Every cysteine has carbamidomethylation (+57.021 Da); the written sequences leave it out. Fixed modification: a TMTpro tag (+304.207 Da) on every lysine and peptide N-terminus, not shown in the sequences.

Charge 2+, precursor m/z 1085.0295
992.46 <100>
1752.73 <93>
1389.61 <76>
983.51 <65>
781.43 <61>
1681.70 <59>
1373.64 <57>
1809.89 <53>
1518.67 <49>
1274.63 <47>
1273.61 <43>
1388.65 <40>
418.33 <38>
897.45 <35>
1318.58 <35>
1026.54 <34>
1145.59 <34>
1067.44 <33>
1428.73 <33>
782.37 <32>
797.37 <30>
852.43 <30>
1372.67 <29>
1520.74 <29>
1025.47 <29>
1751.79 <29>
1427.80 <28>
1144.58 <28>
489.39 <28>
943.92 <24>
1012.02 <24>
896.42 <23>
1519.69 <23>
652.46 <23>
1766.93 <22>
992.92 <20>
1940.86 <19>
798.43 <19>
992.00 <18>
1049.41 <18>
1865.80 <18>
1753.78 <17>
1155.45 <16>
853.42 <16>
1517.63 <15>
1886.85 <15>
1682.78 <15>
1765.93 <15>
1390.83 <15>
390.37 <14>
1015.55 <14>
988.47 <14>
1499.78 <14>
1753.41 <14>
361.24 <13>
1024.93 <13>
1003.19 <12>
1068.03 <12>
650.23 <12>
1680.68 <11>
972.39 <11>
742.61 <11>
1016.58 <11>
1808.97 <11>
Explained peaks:
781.43,b4
1273.61,b8
1388.65,y11
418.33,b1
782.37,b4 iso1
797.37,y6
852.43,b5
1372.67,b9
1025.47,y8
1751.79,y14
1144.58,b7
489.39,b2
896.42,y7
652.46,b3
798.43,y6 iso1
853.42,b5 iso1
1517.63,y12
390.37,a1
1015.55,b6
361.24,y2
650.23,y5
1680.68,y13
1016.58,b6 iso1
1808.97,b13
Ranked matches:
1. LAYEAYEEVFSSDRW (prob. 0.99)
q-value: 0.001 | Neutral mass: 2168.044 Da | Termini: one end was not made by the enzyme

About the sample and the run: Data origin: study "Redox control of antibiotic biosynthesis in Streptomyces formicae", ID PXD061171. The origin of the sample is Streptomyces formicae. Sample details: material: whole-cell biomass; medium: SFM agar; time: 5 days growth. Digestion of the proteins employed trypsin. The measurements used Orbitrap Eclipse as the mass spectrometer and CID for fragmentation. Fragments were measured at unit resolution, so match them within 0.5 m/z.